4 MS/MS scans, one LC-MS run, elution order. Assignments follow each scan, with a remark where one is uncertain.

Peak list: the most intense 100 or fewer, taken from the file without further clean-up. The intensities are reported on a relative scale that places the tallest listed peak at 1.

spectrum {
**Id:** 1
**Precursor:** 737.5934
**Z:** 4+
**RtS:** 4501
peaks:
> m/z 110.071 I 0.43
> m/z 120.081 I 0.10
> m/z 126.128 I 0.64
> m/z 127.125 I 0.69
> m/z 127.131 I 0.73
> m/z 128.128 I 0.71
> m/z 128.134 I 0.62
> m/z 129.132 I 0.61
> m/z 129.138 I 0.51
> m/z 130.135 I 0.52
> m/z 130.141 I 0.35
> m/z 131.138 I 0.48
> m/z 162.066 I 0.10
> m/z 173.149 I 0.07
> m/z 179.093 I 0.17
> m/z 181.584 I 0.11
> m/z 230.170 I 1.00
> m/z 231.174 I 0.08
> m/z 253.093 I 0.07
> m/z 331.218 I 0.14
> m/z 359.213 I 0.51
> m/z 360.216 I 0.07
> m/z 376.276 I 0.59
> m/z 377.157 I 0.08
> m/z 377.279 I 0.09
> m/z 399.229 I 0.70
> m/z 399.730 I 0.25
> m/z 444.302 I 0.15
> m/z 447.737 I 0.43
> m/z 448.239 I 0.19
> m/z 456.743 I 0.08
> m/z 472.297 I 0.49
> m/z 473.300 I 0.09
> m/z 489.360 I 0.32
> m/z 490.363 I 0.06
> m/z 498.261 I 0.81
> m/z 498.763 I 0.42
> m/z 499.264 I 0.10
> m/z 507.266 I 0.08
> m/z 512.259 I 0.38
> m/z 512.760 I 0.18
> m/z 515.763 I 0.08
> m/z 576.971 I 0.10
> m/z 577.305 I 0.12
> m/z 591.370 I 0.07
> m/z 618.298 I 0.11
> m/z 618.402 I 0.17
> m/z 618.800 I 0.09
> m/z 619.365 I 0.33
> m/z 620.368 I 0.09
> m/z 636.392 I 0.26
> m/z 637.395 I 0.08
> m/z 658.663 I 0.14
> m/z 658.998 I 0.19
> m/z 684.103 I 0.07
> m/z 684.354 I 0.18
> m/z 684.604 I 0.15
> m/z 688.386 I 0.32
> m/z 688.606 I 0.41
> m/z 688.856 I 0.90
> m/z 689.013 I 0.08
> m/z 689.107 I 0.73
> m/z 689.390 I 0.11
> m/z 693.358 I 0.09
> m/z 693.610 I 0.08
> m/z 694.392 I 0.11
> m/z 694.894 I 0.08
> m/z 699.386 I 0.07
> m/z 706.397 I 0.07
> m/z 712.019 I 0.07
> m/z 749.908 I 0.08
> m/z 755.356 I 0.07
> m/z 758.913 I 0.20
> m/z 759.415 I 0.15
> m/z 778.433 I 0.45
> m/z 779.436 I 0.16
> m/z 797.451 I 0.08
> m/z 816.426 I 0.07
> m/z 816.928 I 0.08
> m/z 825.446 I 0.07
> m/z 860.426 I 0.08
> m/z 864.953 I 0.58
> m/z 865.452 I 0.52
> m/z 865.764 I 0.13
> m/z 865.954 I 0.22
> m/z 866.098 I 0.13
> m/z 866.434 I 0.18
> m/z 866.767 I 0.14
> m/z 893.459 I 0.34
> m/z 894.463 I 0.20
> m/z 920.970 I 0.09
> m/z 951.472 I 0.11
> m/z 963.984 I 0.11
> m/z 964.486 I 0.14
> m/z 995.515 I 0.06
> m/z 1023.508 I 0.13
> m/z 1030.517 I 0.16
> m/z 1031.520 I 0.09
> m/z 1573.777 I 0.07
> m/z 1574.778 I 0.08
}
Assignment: [+229.1629]-EIFS[+79.9663]HS[+79.9663]EPDEK[+229.1629]HDC[+57.0215]EIK[+229.1629]
Match probability: 99%
Fragment annotation: 376.276 [y1] | 489.360 [y2] | 618.402 [y3] | 778.433 [y4] | 893.459 [y5] | 1030.517 [y6] | 515.763 [y6(2+)] | 694.392 [y7(2+)] | 758.913 [y8(2+)] | 816.426 [y9(2+)] | 864.953 [y10(2+)] | 576.971 [y10(3+)] | 359.213 [b1] | 472.297 [b2] | 619.365 [b3] | 749.908 [y8-H2O(2+)] | 920.970 [y11-NH3(2+)] | 963.984 [y12-H3PO4(2+)] | 688.386 [b4-H3PO4] | 825.446 [b5-H3PO4] | 331.218 [a1] | 444.302 [a2] | 591.370 [a3] | 699.386 [internal PDEK[+229.1629]] | 951.472 [internal PDEK[+229.1629]HD] | 110.071 [immonium H] | 120.081 [immonium F] | 230.170 [tag ion] | 126.128 [reporter] | 127.125 [reporter] | 127.131 [reporter] | 128.128 [reporter] | 128.134 [reporter] | 129.132 [reporter] | 129.138 [reporter] | 130.135 [reporter] | 130.141 [reporter] | 131.138 [reporter] | 231.174 [tag ion isotope] | 360.216 [b1 isotope] | 377.279 [y1 isotope] | 473.300 [b2 isotope] | 490.363 [y2 isotope] | 577.305 [y10(3+) isotope] | 620.368 [b3 isotope] | 694.894 [y7(2+) isotope] | 759.415 [y8(2+) isotope] | 779.436 [y4 isotope] | 816.928 [y9(2+) isotope] | 865.452 [y10(2+) isotope] | 865.954 [y10(2+) 2nd isotope] | 894.463 [y5 isotope] | 964.486 [y12-H3PO4(2+) isotope] | 1031.520 [y6 isotope]

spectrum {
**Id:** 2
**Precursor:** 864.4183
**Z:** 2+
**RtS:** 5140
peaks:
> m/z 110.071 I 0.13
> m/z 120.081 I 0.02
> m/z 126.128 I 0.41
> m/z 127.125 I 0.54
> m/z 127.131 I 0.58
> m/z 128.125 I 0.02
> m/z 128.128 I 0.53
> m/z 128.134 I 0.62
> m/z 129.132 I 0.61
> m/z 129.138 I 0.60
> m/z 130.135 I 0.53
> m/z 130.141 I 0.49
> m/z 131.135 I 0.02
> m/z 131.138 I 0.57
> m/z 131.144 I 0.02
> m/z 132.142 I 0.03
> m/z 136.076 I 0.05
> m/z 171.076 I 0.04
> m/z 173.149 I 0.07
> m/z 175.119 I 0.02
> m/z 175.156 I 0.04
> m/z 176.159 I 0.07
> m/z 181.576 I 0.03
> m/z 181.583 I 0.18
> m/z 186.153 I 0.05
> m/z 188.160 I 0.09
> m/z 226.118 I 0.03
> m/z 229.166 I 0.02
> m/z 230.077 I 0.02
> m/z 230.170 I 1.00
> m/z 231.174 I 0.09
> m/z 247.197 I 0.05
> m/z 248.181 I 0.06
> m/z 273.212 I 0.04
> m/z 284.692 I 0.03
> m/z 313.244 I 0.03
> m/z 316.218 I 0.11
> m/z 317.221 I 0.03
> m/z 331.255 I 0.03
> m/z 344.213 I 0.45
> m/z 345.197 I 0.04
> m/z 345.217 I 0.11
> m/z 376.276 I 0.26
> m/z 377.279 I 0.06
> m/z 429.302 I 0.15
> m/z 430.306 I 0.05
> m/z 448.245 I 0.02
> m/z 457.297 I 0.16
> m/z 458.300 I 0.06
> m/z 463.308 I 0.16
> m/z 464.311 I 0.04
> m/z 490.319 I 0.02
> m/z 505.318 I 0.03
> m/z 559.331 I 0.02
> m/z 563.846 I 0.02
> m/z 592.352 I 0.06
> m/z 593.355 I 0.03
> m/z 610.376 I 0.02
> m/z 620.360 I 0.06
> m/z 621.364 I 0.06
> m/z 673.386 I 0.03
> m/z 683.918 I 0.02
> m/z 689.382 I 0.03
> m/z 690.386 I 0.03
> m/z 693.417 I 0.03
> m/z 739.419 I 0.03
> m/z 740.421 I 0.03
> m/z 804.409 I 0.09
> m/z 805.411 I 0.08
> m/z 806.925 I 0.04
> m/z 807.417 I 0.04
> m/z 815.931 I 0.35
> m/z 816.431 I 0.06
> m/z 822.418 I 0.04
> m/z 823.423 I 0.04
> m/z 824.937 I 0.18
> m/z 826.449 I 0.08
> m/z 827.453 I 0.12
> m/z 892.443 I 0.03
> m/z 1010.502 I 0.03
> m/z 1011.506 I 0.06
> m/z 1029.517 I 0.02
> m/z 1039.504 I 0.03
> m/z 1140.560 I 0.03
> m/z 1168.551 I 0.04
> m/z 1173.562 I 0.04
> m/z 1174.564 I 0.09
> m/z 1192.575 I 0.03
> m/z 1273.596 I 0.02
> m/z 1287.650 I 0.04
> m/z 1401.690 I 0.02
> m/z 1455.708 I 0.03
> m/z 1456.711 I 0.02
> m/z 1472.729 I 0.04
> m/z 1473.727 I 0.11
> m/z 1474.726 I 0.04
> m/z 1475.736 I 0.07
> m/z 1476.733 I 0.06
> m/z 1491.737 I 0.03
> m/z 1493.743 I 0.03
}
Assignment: [+229.1629]-NIYS[+79.9663]DSFESK[+229.1629]
Match probability: 99%
Fragment annotation: 376.276 [y1] | 463.308 [y2] | 592.352 [y3] | 739.419 [y4] | 826.449 [y5] | 344.213 [b1] | 457.297 [b2] | 620.360 [b3] | 1010.502 [y7-H3PO4] | 1173.562 [y8-H3PO4] | 689.382 [b4-H3PO4] | 804.409 [b5-H3PO4] | 316.218 [a1] | 429.302 [a2] | 120.081 [immonium F] | 136.076 [immonium Y] | 230.170 [tag ion] | 126.128 [reporter] | 127.125 [reporter] | 127.131 [reporter] | 128.125 [reporter] | 128.128 [reporter] | 128.134 [reporter] | 129.132 [reporter] | 129.138 [reporter] | 130.135 [reporter] | 130.141 [reporter] | 131.135 [reporter] | 131.138 [reporter] | 131.144 [reporter] | 132.142 [reporter isotope] | 231.174 [tag ion isotope] | 317.221 [a1 isotope] | 345.217 [b1 isotope] | 377.279 [y1 isotope] | 430.306 [a2 isotope] | 458.300 [b2 isotope] | 464.311 [y2 isotope] | 593.355 [y3 isotope] | 740.421 [y4 isotope] | 805.411 [b5-H3PO4 isotope]

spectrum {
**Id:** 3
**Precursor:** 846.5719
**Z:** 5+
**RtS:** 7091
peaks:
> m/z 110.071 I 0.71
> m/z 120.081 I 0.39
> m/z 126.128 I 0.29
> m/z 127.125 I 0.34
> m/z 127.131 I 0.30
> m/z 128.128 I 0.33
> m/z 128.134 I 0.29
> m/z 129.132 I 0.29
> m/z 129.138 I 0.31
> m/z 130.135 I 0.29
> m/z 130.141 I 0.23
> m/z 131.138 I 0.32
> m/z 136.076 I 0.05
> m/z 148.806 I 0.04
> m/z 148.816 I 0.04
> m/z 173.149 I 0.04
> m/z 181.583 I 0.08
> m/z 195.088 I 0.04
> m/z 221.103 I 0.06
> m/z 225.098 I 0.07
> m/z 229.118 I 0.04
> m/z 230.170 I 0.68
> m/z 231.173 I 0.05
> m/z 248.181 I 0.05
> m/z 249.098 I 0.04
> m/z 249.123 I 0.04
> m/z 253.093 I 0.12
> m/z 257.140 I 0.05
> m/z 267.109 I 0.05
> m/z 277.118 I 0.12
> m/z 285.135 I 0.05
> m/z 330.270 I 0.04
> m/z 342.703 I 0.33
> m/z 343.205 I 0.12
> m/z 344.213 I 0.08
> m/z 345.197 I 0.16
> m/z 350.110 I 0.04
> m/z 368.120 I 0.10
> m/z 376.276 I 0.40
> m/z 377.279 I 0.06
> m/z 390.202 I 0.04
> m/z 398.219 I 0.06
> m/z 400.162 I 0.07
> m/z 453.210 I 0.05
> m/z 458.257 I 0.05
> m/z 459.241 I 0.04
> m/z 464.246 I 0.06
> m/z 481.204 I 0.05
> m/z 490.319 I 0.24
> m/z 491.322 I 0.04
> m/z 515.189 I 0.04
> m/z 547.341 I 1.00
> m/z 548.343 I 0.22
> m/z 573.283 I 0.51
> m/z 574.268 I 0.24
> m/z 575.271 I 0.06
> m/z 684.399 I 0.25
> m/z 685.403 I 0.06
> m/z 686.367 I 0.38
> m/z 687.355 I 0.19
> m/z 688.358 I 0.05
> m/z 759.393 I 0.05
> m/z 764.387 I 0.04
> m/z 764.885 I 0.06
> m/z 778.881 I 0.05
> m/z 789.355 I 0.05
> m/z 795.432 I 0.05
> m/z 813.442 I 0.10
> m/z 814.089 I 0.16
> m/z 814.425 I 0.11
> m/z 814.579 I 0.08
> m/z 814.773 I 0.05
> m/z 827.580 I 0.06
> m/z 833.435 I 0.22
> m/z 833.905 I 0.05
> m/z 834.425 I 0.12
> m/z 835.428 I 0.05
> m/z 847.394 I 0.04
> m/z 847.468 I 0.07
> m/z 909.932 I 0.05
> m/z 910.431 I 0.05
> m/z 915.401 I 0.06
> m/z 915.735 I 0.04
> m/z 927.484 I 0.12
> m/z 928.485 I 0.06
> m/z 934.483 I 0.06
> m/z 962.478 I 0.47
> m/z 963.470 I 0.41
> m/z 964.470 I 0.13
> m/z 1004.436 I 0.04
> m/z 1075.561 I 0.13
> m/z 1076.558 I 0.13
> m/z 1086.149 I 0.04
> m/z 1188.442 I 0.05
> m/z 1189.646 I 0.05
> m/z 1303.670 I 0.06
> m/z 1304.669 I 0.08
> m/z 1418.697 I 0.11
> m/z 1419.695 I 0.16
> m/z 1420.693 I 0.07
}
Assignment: [+229.1629]-NNDIFEILDDHFDEDS[+79.9663]DRPEDM[+15.9949]NSINEHGNK[+229.1629]
Match probability: 95%
Fragment annotation: 376.276 [y1] | 490.319 [y2] | 547.341 [y3] | 684.399 [y4] | 342.703 [y4(2+)] | 813.442 [y5] | 927.484 [y6] | 464.246 [y6(2+)] | 344.213 [b1] | 458.257 [b2] | 573.283 [b3] | 686.367 [b4] | 833.435 [b5] | 962.478 [b6] | 1075.561 [b7] | 1303.670 [b9] | 1418.697 [b10] | 795.432 [y5-H2O] | 398.219 [y5-H2O(2+)] | 934.483 [a6] | 195.088 [internal HG] | 225.098 [internal DH-CO] | 229.118 [internal DI] | 249.098 [internal EH-H2O] | 249.123 [internal FE-CO] | 253.093 [internal DH] | 257.140 [internal HF-CO] | 267.109 [internal EH] | 277.118 [internal FE] | 285.135 [internal HF] | 368.120 [internal DDH] | 390.202 [internal IFE] | 400.162 [internal DHF] | 481.204 [internal LDDH] | 515.189 [internal DDHF] | 110.071 [immonium H] | 120.081 [immonium F] | 230.170 [tag ion] | 126.128 [reporter] | 127.125 [reporter] | 127.131 [reporter] | 128.128 [reporter] | 128.134 [reporter] | 129.132 [reporter] | 129.138 [reporter] | 130.135 [reporter] | 130.141 [reporter] | 131.138 [reporter] | 231.173 [tag ion isotope] | 343.205 [y4(2+) isotope] | 377.279 [y1 isotope] | 491.322 [y2 isotope] | 548.343 [y3 isotope] | 685.403 [y4 isotope] | 928.485 [y6 isotope] | 1076.558 [b7 isotope] | 1304.669 [b9 isotope] | 1419.695 [b10 isotope] | 1420.693 [b10 2nd isotope]

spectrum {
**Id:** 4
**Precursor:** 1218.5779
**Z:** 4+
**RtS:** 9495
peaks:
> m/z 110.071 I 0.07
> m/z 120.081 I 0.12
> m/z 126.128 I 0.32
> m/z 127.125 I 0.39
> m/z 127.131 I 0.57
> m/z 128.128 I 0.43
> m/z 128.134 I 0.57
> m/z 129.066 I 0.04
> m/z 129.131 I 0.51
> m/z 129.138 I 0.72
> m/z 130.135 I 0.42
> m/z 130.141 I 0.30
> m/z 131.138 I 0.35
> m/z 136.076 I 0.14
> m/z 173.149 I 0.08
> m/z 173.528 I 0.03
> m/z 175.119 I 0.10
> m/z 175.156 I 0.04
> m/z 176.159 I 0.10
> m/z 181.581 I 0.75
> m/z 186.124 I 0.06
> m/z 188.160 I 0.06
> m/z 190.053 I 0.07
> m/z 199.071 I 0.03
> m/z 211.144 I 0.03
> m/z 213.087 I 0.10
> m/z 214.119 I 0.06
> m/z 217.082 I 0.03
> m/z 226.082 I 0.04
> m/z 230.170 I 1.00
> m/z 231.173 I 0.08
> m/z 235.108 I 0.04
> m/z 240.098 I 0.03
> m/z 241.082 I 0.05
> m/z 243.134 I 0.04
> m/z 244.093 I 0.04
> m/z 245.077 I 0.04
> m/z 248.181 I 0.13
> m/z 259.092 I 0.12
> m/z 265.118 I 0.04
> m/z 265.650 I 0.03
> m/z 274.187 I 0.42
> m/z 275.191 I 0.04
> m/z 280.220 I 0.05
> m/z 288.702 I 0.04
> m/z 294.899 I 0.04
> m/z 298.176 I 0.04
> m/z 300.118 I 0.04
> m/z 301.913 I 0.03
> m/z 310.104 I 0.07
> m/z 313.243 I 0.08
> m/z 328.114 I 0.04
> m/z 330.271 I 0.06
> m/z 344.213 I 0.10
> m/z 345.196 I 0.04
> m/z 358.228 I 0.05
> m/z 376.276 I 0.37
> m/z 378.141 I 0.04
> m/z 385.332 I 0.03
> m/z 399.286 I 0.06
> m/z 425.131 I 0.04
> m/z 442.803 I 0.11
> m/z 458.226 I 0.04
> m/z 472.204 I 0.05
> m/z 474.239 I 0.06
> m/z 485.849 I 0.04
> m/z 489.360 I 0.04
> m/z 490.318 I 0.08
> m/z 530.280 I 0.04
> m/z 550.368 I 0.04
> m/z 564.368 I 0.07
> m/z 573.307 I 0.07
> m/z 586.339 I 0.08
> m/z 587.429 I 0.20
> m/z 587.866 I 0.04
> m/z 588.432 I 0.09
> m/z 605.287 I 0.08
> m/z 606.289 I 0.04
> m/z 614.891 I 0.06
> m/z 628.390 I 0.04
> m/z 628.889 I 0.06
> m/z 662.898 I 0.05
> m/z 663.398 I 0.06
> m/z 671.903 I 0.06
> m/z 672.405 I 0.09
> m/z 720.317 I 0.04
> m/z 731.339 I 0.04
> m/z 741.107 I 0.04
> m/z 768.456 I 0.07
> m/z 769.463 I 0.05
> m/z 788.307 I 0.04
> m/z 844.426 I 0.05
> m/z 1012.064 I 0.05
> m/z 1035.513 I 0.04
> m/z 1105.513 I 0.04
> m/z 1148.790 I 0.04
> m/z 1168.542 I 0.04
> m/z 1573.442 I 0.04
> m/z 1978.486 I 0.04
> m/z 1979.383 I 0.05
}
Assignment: [+229.1629]-K[+229.1629]PLSIEES[+79.9663]FENSEESEES[+79.9663]VADIQQLEEK[+229.1629]VDESDVR
Match probability: 15%
Competing matches: [+229.1629]-K[+229.1629]PLSIEES[+79.9663]FENS[+79.9663]EESEESVADIQQLEEK[+229.1629]VDESDVR (confidence 15%); [+229.1629]-K[+229.1629]PLSIEES[+79.9663]FENSEES[+79.9663]EESVADIQQLEEK[+229.1629]VDESDVR (confidence 15%); [+229.1629]-K[+229.1629]PLSIEESFENS[+79.9663]EESEES[+79.9663]VADIQQLEEK[+229.1629]VDESDVR (confidence 15%)
These differ only in where the modification sits.
Fragment annotation, assuming the first: 175.119 [y1] | 274.187 [y2] | 605.287 [y5] | 720.317 [y6] | 587.429 [b1] | 399.286 [b3(2+)] | 442.803 [b4(2+)] | 628.390 [b7(2+)] | 662.898 [b8-H3PO4(2+)] | 120.081 [immonium F] | 230.170 [tag ion] | 126.128 [reporter] | 127.125 [reporter] | 127.131 [reporter] | 128.128 [reporter] | 128.134 [reporter] | 129.131 [reporter] | 129.138 [reporter] | 130.135 [reporter] | 130.141 [reporter] | 131.138 [reporter] | 231.173 [tag ion isotope] | 275.191 [y2 isotope] | 588.432 [b1 isotope] | 606.289 [y5 isotope] | 628.889 [b7(2+) isotope] | 663.398 [b8-H3PO4(2+) isotope]

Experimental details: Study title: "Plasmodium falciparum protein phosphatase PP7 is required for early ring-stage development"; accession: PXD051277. Sample species: Plasmodium falciparum 3D7. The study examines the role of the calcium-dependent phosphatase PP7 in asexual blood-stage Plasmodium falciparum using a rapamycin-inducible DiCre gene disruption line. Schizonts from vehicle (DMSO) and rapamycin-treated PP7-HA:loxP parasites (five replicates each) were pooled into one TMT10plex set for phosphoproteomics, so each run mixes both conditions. The sample: strain: 3D7 DiCre PP7-HA:loxP; material: schizonts (saponin-lysed parasite pellet); medium: RPMI 1640 with Albumax II in human erythrocytes; extract: SMOAC phosphopeptide enrichment, basic reversed-phase fractionation; tmt channels: vehicle (DMSO) vs rapamycin-induced PP7 disruption, 5 each; fraction: fraction 4. The peptides come from proteins digested with trypsin. Spectra were acquired by HCD fragmentation; the instrument was Orbitrap Eclipse.